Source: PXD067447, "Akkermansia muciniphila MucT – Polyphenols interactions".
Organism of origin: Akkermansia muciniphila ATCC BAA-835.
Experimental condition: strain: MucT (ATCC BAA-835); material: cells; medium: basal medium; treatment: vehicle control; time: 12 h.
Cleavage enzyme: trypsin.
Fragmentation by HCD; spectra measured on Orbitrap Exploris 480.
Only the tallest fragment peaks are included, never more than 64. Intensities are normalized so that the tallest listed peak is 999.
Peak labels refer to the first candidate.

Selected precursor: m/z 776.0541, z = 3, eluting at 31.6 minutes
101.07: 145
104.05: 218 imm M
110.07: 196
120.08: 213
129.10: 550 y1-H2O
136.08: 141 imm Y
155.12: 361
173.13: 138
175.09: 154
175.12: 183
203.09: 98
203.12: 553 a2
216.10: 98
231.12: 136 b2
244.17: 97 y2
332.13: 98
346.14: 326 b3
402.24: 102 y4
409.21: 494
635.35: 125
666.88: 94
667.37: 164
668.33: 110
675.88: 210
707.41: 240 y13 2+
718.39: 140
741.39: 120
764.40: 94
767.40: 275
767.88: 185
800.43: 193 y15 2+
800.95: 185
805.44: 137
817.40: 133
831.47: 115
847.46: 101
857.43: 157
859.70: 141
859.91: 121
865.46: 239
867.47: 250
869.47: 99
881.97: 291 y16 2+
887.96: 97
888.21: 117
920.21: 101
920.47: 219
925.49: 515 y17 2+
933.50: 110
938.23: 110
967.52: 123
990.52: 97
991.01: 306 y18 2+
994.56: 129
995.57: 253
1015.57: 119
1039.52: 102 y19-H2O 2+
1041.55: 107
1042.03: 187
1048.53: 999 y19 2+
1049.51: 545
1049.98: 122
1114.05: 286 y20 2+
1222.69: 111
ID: VMDMSYADGDRISKLIETGPK 90%
Modifications: none
Molecular formula: C99H164N26O34S2
Calculated monoisotopic mass: 2325.1345 Da
Mass error: +2.6 ppm
Neutral mass: 2325.140 Da
Order not fixed by the main ion series: A7-D8, G9-E17, T18-G19, P20-K21